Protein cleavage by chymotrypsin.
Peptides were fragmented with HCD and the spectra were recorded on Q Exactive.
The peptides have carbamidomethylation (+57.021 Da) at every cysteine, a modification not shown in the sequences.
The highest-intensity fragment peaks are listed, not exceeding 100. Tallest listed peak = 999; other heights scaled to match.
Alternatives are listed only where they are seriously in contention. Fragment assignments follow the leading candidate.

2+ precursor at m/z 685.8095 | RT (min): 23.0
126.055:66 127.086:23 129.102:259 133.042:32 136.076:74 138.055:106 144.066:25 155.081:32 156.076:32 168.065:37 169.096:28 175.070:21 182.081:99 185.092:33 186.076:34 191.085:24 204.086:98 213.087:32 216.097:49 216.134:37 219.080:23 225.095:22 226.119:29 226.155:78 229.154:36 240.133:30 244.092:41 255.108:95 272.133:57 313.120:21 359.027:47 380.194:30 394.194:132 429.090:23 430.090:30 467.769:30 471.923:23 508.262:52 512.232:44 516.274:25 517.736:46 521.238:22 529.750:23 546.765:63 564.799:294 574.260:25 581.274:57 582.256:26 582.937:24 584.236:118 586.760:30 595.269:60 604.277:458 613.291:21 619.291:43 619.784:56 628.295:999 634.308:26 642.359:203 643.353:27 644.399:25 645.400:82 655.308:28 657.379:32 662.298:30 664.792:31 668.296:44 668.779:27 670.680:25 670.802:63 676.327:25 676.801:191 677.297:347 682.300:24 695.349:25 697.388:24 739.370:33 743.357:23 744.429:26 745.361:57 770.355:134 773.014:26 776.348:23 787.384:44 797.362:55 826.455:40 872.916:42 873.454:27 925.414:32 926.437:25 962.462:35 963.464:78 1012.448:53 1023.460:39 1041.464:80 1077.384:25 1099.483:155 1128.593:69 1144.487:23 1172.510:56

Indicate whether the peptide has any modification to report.
Nope.

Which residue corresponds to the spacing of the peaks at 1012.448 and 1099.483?
Gap of 87.035 observed, consistent with residue mass 87.032 for serine (S).

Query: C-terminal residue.
Tyrosine, symbol Y.

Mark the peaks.
182.081	y1
313.120	y2
584.236	y5
797.362	y7
925.414	y8
1012.448	y9
1099.483	y10
628.295	y11²⁺
272.133	b2
574.260	b5
787.384	b7
394.194	b7²⁺
529.750	b10²⁺
595.269	b11²⁺
619.291	y11-H2O²⁺
619.784	y11-NH3²⁺
255.108	b2-NH3
770.355	b7-NH3
1041.464	b10-NH3
521.238	b10-NH3²⁺
1172.510	b11-NH3
586.760	b11-NH3²⁺
676.801	prec-H2O²⁺
677.297	prec-NH3²⁺
175.070	internal-SS
185.092	internal-PS
191.085	internal-SM-CO
216.097	internal-SQ
219.080	internal-SM
136.076	imm Y

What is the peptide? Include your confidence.
DRSSQGRPSSMY
Confidence: confident, 99%
Alternatives: -